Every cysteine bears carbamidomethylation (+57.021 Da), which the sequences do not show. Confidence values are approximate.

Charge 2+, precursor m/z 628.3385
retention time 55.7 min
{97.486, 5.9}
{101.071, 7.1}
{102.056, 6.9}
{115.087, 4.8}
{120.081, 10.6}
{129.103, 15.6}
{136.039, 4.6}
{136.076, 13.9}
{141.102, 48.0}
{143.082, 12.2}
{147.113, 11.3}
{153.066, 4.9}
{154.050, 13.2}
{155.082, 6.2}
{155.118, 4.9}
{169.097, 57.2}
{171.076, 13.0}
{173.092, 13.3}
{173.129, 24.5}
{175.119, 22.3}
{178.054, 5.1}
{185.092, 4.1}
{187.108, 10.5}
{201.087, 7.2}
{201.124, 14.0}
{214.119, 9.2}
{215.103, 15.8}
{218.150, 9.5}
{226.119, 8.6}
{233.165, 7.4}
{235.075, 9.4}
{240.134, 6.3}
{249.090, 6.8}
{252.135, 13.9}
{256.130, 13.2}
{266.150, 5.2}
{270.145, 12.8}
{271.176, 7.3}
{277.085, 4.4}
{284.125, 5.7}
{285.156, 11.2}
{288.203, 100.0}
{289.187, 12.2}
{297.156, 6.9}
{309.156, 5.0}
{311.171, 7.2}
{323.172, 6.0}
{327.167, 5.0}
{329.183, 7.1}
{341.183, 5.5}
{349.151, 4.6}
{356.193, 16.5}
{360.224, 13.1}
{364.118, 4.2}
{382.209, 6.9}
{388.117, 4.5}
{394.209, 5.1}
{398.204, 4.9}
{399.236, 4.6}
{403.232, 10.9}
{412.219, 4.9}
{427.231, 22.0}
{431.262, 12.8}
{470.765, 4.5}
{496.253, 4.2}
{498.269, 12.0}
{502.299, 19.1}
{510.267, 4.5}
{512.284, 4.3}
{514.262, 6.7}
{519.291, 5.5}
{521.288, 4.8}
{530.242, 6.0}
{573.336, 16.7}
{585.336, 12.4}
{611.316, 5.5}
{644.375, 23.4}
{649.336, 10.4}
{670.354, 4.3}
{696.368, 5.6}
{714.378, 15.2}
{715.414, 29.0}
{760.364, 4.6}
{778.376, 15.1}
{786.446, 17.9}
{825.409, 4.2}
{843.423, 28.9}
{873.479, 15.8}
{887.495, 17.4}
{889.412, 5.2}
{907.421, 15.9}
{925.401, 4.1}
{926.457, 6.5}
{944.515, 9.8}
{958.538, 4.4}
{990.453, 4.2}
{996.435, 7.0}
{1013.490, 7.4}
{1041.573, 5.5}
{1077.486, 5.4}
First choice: AEPATAAAAAAAAAK - 95%
Molecular formula: C53H90N16O19; Precursor mass error: +4.5 ppm; Matched intensity: 27%; Cleavages seen: 13 of 14; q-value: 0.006; Order taken from the database: A1-E2
Annotation: 147.113 is y1 | 218.150 is y2 | 289.187 is y3 | 360.224 is y4 | 431.262 is y5 | 502.299 is y6 | 573.336 is y7 | 644.375 is y8 | 715.414 is y9 | 786.446 is y10 | 887.495 is y11 | 958.538 is y12 | 201.087 is b2 | 825.409 is b10 | 129.103 is y1-H2O | 201.124 is y2-NH3 | 271.176 is y3-H2O | 470.765 is y12-H2O++ | 519.291 is y13-H2O++ | 173.092 is a2 | 270.145 is a3 | 214.119 is int(AAA) | 285.156 is int(AAAA) | 341.183 is int(PATA) | 412.219 is int(PATAA) | 102.056 is imm. E

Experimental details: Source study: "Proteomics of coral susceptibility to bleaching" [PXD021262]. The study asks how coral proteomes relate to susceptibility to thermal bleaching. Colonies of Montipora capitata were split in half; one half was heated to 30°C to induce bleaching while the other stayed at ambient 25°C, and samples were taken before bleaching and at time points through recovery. Protein digestion was performed with trypsin. Acquired on Q Exactive with HCD.